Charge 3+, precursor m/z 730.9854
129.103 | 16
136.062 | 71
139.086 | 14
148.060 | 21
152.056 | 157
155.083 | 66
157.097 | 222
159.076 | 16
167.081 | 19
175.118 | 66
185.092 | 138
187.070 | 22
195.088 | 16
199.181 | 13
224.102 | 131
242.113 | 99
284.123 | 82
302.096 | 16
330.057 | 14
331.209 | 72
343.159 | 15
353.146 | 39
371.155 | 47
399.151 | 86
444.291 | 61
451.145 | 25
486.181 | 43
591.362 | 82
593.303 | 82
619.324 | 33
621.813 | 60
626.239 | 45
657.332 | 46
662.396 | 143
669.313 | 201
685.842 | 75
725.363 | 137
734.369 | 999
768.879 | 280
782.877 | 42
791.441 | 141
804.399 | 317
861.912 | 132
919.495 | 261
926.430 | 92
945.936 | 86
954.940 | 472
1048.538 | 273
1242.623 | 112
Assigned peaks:
155.083 → internal PG
157.097 → a_2
159.076 → internal GE-CO
167.081 → b_2-H2O
175.118 → y_1
185.092 → b_2
187.070 → internal GE
195.088 → internal GH
224.102 → b_3-H2O
242.113 → b_3
284.123 → internal PGE
302.096 → internal GED
331.209 → y_3
343.159 → a_4
353.146 → b_4-H2O
371.155 → b_4
399.151 → internal PGED
444.291 → y_4
486.181 → b_5
591.362 → y_5
593.303 → y_10 2+
621.813 → y_11 2+
626.239 → b_7-H3PO4
657.332 → y_12 2+
662.396 → y_6
685.842 → y_13 2+
725.363 → y_14-H2O 2+
734.369 → y_14 2+
768.879 → y_15-H3PO4 2+
791.441 → y_7
804.399 → y_16-H3PO4 2+
861.912 → y_17-H3PO4 2+
919.495 → y_8
926.430 → y_18-H3PO4 2+
954.940 → y_19-H3PO4 2+
1048.538 → y_9
1242.623 → y_11
Peptide matches:
- SPGEDAS[+79.9663]PGAGHEQEAFLGVR, secure, 99%
Mods: phosphorylation on S7 | Elemental formula: C89H136N27O36P | Calculated monoisotopic mass: 2189.9379 Da | Explained intensity: 88% | Cleavages seen: 17 of 20 | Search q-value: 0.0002 | Protein: Beta/gamma crystallin domain-containing protein 1 (CRYBG1, Q9Y4K1) | Protein's organism: Homo sapiens | Measured neutral mass: 2189.934 Da

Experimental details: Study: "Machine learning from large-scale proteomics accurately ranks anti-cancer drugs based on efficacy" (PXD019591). Sample from Homo sapiens. The sample: material: cancer cell line. The digesting enzyme was trypsin. The data come from Q Exactive Plus.